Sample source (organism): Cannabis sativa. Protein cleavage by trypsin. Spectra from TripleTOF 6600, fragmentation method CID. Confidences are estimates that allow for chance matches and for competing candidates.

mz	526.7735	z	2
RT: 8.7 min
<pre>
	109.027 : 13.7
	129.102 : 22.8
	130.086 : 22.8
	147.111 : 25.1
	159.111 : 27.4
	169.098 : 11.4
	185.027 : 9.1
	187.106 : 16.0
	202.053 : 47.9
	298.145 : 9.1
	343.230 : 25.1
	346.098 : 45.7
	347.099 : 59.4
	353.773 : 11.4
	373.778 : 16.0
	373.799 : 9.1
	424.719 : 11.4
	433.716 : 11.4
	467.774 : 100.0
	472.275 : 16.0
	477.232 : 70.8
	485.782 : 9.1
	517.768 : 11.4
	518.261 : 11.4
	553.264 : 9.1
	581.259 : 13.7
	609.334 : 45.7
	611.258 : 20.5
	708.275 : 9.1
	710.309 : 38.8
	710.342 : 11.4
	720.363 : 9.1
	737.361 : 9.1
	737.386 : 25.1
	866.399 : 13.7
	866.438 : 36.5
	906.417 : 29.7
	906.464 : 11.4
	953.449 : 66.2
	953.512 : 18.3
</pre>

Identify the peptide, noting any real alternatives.
  VSEQHEPVK - almost certain

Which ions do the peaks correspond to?
  129.102 y1-H2O
  130.086 y1-NH3
  147.111 y1
  159.111 a2
  169.098 b2-H2O
  187.106 b2
  298.145 b3-H2O
  343.230 y3
  424.719 y7-H2O++
  433.716 y7++
  472.275 y4
  477.232 y8++
  517.768 prec-H2O++
  518.261 prec-NH3++
  553.264 a5
  581.259 b5
  609.334 y5
  710.309 b6
  720.363 y6-NH3
  737.386 y6
  866.438 y7
  906.417 b8
  953.449 y8

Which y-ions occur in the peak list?
y1, y3, y4, y5, y6, y7 and y8.

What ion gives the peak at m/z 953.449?
The annotation at m/z 953.449 is y8, which stands for the last 8 residues (SEQHEPVK), charge 1+.